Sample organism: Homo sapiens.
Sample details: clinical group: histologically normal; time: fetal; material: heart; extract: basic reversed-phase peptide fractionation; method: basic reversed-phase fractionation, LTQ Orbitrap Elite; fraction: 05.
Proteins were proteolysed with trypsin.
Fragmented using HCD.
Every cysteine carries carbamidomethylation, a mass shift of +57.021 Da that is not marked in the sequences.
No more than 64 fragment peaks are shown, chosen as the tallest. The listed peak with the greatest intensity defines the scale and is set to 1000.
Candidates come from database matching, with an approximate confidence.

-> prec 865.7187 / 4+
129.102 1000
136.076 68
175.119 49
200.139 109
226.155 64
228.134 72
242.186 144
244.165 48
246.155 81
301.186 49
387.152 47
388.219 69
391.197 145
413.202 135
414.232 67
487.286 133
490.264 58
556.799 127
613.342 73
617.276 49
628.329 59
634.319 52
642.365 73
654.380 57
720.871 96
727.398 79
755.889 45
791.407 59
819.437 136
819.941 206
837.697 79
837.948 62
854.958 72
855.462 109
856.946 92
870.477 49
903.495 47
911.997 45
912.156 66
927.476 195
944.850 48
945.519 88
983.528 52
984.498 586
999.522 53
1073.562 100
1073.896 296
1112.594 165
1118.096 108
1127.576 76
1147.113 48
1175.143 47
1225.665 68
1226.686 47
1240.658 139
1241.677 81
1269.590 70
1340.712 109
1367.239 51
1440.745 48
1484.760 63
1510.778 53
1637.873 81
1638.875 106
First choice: LKGDVDVSGPKLEGDIKAPSLDIKGPEVDVSGPK 90%
Modifications: none | Cleavages seen: 16 of 33 | Organism: Homo sapiens | Observed mass: 3458.846 Da | Residues the ladder does not order: L1-K2, G3-D4, V5-D6, S8-D15, I16-K17, P19-L21, P26-D29, P33-K34
Ion assignments: 129.102 [y1-18], 200.139 [internal-KA], 226.155 [y2-18], 242.186 [b2], 244.165 [y2], 301.186 [y3], 387.152 [internal-GDVD], 388.219 [y4], 413.202 [internal-PSLD], 414.232 [b4], 487.286 [y5], 556.799 [y11(2+)], 613.342 [y12(2+)], 628.329 [b6], 654.380 [internal-PSLDIK], 727.398 [b7], 755.889 [b15(2+)], 819.437 [y16(2+)], 819.941 [y16(2+) 13C], 854.958 [y17(2+)], 855.462 [y17(2+) 13C], 911.997 [b18(2+)], 927.476 [y9], 944.850 [y28(3+)], 984.498 [y10], 1073.562 [y32(3+)], 1073.896 [y32(3+) 13C], 1112.594 [y11], 1118.096 [b22(2+)], 1340.712 [y13], 1367.239 [y27(2+)], 1510.778 [b15], 1637.873 [y16], 1638.875 [y16 13C]
Likely co-fragmented peptide: NIYVLQELDNPGAKR, 2+, precursor 865.46. Ions: 175.119 [y1], 228.134 [b2], 391.197 [b3], 490.264 [b4], 642.365 [y6], 870.477 [y8], 999.522 [y9], 1127.576 [y10], 1240.658 [y11]